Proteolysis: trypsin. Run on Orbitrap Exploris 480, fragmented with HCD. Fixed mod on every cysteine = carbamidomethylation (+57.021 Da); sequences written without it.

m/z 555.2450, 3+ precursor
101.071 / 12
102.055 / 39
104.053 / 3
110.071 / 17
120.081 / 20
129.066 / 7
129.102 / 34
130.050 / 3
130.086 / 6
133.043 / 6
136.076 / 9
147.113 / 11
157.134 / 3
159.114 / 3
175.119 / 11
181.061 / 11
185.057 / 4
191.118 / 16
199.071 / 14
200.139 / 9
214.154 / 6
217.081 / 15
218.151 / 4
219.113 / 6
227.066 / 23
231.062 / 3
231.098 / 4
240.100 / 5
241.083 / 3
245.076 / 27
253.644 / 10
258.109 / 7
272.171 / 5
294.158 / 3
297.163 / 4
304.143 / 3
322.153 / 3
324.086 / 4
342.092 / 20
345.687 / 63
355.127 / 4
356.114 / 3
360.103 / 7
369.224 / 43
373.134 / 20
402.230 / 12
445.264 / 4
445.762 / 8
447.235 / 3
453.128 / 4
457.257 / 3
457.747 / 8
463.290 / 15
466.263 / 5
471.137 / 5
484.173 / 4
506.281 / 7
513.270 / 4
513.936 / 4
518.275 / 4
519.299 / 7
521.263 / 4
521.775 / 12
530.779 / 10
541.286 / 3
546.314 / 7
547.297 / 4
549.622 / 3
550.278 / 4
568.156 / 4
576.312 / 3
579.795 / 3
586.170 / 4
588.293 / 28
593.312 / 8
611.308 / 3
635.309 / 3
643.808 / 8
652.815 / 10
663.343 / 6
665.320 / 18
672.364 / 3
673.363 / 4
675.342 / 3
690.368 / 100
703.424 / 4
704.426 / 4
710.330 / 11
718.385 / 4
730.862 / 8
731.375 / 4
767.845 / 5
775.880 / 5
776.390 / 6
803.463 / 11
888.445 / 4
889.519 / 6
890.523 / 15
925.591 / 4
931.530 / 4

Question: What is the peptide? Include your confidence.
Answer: EDDEDEQIPSHPPR 99%

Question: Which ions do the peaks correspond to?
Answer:
175.119: y1
272.171: y2
369.224: y3
506.281: y4
253.644: y4 2+
593.312: y5
297.163: y5 2+
690.368: y6
345.687: y6 2+
803.463: y7
402.230: y7 2+
466.263: y8 2+
530.779: y9 2+
588.293: y10 2+
652.815: y11 2+
710.330: y12 2+
767.845: y13 2+
245.076: b2
360.103: b3
672.364: y6-H2O
457.257: y8-H2O 2+
457.747: y8-NH3 2+
521.775: y9-H2O 2+
643.808: y11-H2O 2+
227.066: b2-H2O
342.092: b3-H2O
471.137: b4-H2O
586.170: b5-H2O
102.055: a1
217.081: a2
231.062: int DD
240.100: int EQ-H2O
258.109: int EQ
322.153: int PSH
355.127: int DEQ-H2O
373.134: int DEQ
101.071: immonium Q
110.071: immonium H

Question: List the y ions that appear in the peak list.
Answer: y1, y2, y3, y4, y5, y6, y7, y8, y9, y10, y11, y12 and y13.

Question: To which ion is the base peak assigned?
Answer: The ion at m/z 690.368 is y6, corresponding to the last 6 residues (PSHPPR), charge 1+.

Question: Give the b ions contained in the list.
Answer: b2 and b3.

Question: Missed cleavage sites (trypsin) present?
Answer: Zero missed sites.